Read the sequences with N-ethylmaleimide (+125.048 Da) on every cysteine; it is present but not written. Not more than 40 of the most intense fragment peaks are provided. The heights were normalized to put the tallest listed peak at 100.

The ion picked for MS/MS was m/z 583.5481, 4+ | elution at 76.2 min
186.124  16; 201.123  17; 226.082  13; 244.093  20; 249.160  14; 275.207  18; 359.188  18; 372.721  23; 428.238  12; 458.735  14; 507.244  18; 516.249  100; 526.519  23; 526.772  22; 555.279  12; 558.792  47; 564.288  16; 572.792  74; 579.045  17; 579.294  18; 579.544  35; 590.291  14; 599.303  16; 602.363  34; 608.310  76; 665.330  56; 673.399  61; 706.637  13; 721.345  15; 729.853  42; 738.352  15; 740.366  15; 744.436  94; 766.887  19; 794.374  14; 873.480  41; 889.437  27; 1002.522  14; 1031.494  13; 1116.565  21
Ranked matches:
- IDHTLHAENLANEEAANNVKK: firm
Precursor error: +0.8 ppm | Matched intensity: 86% | From protein: U5 small nuclear ribonucleoprotein 200 kDa helicase (Brr2, Q9VUV9) | Residues: 239-259 | Species: Drosophila melanogaster | Measured neutral mass: 2330.163 Da | Residues whose order the peaks leave open: H3-H6, A7-N9, N17-V19
Identified fragments:
275.21  y2
602.36  y5
673.40  y6
744.44  y7
372.72  y7(2+)
873.48  y8
1002.52  y9
1116.57  y10
558.79  y10(2+)
526.52  y19(4+)
555.28  y20(4+)
359.19  b6(2+)
1031.49  b9
516.25  b9(2+)
572.79  b10(2+)
608.31  b11(2+)
665.33  b12(2+)
729.85  b13(2+)
794.37  b14(2+)
428.24  y8-18(2+)
507.24  b9-18(2+)
599.30  b11-18(2+)
721.35  b13-17(2+)
201.12  a2
579.05  parent-18(4+)
579.29  parent-17(4+)
226.08  int(EN-18)
244.09  int(EN)
526.77  y19(4+) 13C
579.54  parent-17(4+) 13C

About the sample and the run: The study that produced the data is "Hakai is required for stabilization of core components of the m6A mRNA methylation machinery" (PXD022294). Source organism: Drosophila melanogaster. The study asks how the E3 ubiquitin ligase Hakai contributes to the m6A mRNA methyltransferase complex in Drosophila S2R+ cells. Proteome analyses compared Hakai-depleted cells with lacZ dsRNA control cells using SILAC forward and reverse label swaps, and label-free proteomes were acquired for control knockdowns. Conditions of this sample: strain: S2R+; material: cells; genotype: control knockdown (lacZ dsRNA). For digestion, trypsin was used. The spectra come from Q Exactive Plus, and fragmentation was by HCD.